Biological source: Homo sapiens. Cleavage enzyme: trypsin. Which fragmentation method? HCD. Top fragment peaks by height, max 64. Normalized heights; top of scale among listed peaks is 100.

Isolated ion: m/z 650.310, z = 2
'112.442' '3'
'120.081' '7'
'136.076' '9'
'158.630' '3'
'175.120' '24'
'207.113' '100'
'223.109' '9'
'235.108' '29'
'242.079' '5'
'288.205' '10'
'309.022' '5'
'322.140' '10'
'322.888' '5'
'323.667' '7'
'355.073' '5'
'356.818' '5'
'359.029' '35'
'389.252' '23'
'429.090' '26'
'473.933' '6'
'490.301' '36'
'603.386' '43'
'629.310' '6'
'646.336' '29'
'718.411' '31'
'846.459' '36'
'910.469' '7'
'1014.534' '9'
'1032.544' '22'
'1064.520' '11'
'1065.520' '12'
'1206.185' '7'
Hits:
  SFSMQ[Deamidated]DLTTIR (toss-up)
  SFSMQDLTTIR as its M+1 isotope (toss-up)
Deamidation and a 13C precursor both add about 1 Da.
Neutral mass: 1298.605 Da
Ion assignments, taking the likeliest candidate:
* 120.081 = F immonium
* 175.120 = y_1+
* 207.113 = a_2+
* 235.108 = b_2+
* 288.205 = y_2+
* 322.140 = b_3+
* 389.252 = y_3+
* 490.301 = y_4+
* 603.386 = y_5+
* 718.411 = y_6+
* 1065.520 = y_9+